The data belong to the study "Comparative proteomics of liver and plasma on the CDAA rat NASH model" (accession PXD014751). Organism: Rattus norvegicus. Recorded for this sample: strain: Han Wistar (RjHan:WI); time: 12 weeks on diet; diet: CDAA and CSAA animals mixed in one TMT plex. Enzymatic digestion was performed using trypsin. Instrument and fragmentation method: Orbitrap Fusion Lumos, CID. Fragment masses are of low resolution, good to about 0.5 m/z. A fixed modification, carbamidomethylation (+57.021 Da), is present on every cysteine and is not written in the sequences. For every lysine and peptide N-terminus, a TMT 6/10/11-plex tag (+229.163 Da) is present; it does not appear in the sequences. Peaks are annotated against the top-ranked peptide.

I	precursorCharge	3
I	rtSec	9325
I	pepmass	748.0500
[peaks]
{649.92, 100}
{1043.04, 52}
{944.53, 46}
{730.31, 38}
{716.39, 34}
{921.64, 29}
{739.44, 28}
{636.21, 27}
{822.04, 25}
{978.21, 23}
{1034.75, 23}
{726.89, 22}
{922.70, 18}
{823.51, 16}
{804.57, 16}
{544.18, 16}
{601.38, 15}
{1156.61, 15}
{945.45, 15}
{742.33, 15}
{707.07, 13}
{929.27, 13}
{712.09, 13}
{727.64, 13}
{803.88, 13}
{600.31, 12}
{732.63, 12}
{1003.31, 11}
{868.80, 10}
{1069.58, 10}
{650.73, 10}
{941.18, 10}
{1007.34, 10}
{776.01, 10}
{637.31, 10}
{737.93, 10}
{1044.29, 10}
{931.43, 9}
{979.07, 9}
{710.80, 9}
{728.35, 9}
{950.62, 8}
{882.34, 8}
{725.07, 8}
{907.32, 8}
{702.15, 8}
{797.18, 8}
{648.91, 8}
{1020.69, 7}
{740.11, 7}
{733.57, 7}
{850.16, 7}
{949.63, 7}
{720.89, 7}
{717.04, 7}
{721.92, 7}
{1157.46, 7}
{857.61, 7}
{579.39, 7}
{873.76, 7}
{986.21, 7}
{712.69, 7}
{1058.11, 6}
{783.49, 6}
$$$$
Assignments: 600.31 y5, 944.53 y8, 1156.61 y10, 730.31 y12^2, 803.88 y13^2, 868.80 y14^2, 636.21 b3, 783.49 b4, 649.92 b8^2, 707.07 b9^2, 822.04 b11^2, 857.61 b12^2, 921.64 b13^2, 978.21 b14^2, 1034.75 b15^2, 1069.58 b6-17, 742.33 parent-18^3, 637.31 b3 M+1, 945.45 y8 M+1, 1157.46 y10 M+1
Ranked matches:
- NYEFFRPDNTEAQLIR	99%
PTMs: only the fixed ones | Formula: C98[13C]4H153N26[15N]O30 | Precursor error: -4.4 ppm | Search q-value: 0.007 | Species: Rattus norvegicus | Measured neutral mass: 2241.128 Da